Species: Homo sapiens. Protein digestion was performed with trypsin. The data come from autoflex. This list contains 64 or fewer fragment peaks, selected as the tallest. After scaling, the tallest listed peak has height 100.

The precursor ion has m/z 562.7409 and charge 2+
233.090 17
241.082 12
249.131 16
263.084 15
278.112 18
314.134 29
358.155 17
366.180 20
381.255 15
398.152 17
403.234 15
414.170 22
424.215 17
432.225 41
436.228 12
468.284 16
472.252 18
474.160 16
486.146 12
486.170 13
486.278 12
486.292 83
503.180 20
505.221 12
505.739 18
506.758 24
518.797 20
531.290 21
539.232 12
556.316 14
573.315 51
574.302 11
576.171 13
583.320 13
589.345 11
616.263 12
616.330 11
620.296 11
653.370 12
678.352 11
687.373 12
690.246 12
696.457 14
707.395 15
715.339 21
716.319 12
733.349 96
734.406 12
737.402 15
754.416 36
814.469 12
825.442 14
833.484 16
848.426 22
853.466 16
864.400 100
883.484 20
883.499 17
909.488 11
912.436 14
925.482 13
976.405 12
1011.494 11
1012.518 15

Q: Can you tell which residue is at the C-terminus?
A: Lysine (K)

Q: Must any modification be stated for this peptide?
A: Yes, record carbamidomethylation on C4.

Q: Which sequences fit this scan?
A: EMMC(+57.02)SPELK
Certainty: confident

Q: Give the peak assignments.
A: 486.292 = y4, 573.315 = y5, 733.349 = y6, 864.400 = y7, 468.284 = y4-H2O, 715.339 = y6-H2O, 716.319 = y6-NH3, 314.134 = SPE internal

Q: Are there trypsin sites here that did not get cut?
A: Count: 0.